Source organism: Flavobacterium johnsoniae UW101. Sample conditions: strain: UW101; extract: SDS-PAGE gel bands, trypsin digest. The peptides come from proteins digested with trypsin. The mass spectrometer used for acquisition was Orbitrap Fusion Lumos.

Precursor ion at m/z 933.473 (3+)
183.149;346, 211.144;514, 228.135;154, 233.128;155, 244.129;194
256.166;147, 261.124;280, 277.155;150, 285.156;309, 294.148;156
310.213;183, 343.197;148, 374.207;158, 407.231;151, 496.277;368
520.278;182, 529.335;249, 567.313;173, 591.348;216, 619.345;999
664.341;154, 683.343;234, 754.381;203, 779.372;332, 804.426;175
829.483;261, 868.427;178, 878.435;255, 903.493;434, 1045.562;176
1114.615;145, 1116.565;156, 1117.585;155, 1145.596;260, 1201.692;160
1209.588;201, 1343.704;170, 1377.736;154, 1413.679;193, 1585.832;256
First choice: KDYLVPIVADAEAGFGGNLNAFELM(+15.99)K (90%)
PTMs: oxidation on M25; Chemical formula: C127H196N30O39S; Monoisotopic mass: 2797.3997 Da; Matched intensity: 50%; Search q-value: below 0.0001; Protein match: Isocitrate lyase (Fjoh_1739, A5FJ46); Location: 142-167; Measured neutral mass: 2797.397 Da; Order taken from the database: K1-D2, Y3-L4, P6-I7, V8-D10, A11-A13, G14-F15, G16-L19, F22-E23, M25-K26
Explained peaks: 619.345 b5; 496.277 int. PIVAD; 285.156 int. GNL; 829.483 b7; 1145.596 y11-CH4SO; 683.343 y5; 591.348 a5; 754.381 y6; 1209.588 y11; 244.129 b2; 1413.679 y13; 310.213 int. LVP; 520.278 b4; 868.427 y7; 804.426 y7-CH4SO; 567.313 int. PIVADA; 294.148 y2; 407.231 y3; 1114.615 b10